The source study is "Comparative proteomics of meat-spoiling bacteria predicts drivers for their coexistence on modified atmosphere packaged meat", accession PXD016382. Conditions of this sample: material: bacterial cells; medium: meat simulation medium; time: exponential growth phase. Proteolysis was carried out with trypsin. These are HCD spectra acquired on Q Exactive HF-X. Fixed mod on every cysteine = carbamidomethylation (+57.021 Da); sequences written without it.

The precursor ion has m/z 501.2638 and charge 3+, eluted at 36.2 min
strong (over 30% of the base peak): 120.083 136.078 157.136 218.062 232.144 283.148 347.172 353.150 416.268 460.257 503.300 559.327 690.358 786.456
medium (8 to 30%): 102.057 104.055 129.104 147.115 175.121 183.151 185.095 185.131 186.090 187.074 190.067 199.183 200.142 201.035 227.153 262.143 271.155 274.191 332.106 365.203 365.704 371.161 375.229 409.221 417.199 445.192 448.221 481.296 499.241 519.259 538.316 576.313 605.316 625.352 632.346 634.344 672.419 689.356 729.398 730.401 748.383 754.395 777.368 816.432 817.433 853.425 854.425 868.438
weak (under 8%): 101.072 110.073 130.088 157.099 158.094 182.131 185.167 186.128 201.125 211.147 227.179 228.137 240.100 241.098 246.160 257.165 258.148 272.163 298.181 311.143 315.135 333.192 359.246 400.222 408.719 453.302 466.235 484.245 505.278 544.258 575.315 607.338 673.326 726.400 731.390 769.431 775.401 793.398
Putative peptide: RNPIGSENMSGLAR - 99%
Mods: none
Formula: C60H104N22O21S
Matched intensity: 21%
Bonds covered: 11 of 13
Fragment matches: 175.121 y1; 246.160 y2; 359.246 y3; 416.268 y4; 503.300 y5; 634.344 y6; 748.383 y7; 271.155 b2; 481.296 b4; 538.316 b5; 625.352 b6; 754.395 b7; 868.438 b8; 158.094 y1-NH3; 232.144 b4-H2O²⁺; 607.338 b6-H2O; 453.302 a4; 726.400 a7; 258.148 IGS internal; 484.245 PIGSE internal; 102.057 E immonium; 104.055 M immonium